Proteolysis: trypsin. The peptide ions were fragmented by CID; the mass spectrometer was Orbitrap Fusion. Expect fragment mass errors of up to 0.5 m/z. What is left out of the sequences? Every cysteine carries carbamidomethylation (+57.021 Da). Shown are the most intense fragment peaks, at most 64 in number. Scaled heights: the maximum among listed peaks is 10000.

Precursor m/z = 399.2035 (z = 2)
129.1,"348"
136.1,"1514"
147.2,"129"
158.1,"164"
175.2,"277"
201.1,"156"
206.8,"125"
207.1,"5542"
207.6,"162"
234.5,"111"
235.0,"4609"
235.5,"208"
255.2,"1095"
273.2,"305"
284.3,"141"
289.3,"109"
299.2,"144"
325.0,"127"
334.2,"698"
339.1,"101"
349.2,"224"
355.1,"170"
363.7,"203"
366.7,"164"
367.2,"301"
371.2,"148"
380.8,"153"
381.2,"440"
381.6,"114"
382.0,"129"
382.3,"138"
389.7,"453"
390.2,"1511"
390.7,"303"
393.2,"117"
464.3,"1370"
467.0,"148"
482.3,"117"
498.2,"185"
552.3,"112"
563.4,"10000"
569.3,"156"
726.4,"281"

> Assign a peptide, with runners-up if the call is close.
#1 AYVDTTK: firm

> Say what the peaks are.
349.2	y3
464.3	y4
563.4	y5
726.4	y6
363.7	y6++
235.0	b2
334.2	b3
129.1	y1-H2O
273.2	y5-H2O++
207.1	a2
390.2	precursor-H2O++
136.1	Y immonium

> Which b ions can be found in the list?
b2 and b3.

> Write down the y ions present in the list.
y3, y4, y5 and y6.